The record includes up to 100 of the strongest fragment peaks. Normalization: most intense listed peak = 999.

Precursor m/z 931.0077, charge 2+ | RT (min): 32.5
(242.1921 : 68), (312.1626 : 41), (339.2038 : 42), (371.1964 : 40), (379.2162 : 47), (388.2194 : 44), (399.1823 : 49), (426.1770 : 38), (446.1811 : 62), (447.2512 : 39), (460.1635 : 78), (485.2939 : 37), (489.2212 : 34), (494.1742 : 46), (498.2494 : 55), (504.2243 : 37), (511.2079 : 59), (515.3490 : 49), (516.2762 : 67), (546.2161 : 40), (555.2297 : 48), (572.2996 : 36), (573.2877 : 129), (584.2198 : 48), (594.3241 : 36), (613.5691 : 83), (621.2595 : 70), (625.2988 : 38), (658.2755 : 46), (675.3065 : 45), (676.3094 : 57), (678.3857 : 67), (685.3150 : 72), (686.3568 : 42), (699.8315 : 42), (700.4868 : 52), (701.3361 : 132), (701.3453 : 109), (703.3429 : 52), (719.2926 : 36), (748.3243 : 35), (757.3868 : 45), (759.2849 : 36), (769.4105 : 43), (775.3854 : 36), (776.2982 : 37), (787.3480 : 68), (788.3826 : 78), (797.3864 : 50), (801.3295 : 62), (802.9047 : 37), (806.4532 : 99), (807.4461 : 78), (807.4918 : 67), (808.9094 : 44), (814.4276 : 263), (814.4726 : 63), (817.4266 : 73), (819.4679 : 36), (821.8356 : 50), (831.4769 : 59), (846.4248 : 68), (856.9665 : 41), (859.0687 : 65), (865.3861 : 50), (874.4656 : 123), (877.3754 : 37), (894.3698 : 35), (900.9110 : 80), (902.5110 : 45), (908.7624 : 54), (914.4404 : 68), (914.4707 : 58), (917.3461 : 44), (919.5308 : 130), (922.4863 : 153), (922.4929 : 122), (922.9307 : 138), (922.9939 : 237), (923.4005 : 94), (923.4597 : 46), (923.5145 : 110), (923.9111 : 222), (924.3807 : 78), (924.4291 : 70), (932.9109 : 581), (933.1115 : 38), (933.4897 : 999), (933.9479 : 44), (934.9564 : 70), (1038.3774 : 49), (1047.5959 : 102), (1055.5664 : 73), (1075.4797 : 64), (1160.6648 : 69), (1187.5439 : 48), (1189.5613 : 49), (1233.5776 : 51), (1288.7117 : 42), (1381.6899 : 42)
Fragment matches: 678.3857 = y5+, 806.4532 = y6+, 919.5308 = y7+, 1047.5959 = y8+, 1160.6648 = y9+, 1288.7117 = y10+, 874.4656 = y14++, 573.2877 = b5+, 701.3453 = b6+, 814.4276 = b7+, 1055.5664 = b9+, 902.5110 = y7-NH3+, 797.3864 = b7-NH3+, 922.4929 = precursor-NH3++, 922.9939 = precursor-NH3++ 13C
Possible sequences:
1. IKESDQIQLQYNLIR (confident)
PTMs: none
Molecular formula: C82H137N23O26
Theoretical neutral mass: 1860.0105 Da
Explained intensity: 21%
Backbone bonds with an ion: 7 of 14
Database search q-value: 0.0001
Measured neutral mass: 1860.001 Da
Order taken from the database: K2-D5, Y11-R15

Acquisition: The sample material stems from Flavobacterium sp. F52. Whole-cell proteomics of Flavobacterium strains grown on xyloglucan versus glucose as sole carbon source to identify the machinery for xyloglucan utilisation. Triplicate cultures were compared by label-free quantification, revealing an induced polysaccharide utilisation locus (XyGUL). Conditions of this sample: strain: DSM2064 (UW101); material: whole cells; medium: minimal A medium with glucose. Digestion of the proteins employed trypsin. The mass spectrometer used for acquisition was Orbitrap Fusion.